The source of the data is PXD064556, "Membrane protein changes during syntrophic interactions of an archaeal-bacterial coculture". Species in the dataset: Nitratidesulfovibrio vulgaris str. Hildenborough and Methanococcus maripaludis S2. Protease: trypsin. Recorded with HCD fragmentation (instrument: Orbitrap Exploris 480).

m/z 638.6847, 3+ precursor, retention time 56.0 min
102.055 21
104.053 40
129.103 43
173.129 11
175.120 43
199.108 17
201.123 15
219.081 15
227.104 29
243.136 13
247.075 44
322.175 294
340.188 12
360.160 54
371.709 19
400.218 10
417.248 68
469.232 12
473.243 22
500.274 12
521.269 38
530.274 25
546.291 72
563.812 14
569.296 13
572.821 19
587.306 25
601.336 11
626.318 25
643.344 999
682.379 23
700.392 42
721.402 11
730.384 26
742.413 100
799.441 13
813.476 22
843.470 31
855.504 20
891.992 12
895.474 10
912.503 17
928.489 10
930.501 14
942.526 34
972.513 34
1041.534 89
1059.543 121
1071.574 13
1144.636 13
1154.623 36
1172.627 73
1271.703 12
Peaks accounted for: 102.06 -> imm(E) | 104.05 -> imm(M) | 173.13 -> internal-SL-CO | 175.12 -> y1 | 199.11 -> internal-PE-CO | 201.12 -> internal-SL | 219.08 -> a2 | 227.10 -> internal-PE | 243.14 -> internal-EL | 247.08 -> b2 | 322.18 -> y5++ | 340.19 -> internal-PEL | 360.16 -> b3 | 371.71 -> y6++ | 400.22 -> y3-NH3 | 417.25 -> y3 | 469.23 -> internal-PELE | 473.24 -> b4 | 500.27 -> internal-KELE | 521.27 -> b9-H2O++ | 530.27 -> b9++ | 546.29 -> y4 | 601.34 -> b5 | 626.32 -> y5-NH3 | 643.34 -> y5 | 721.40 -> y12++ | 730.38 -> b6 | 742.41 -> y6 | 843.47 -> b7 | 855.50 -> y7 | 891.99 -> y15++ | 942.53 -> y8 | 972.51 -> b8 | 1041.53 -> b9-H2O | 1059.54 -> b9 | 1071.57 -> y9 | 1144.64 -> a10 | 1154.62 -> b10-H2O | 1172.63 -> b10 | 1271.70 -> b11
Match: MDLLKELESLVPELER
ID confidence: 99%
Other candidates: none found
Modified residues: none; Precursor error: +7.5 ppm; Intensity explained: 91%; Species: Nitratidesulfovibrio vulgaris; Observed mass: 1913.032 Da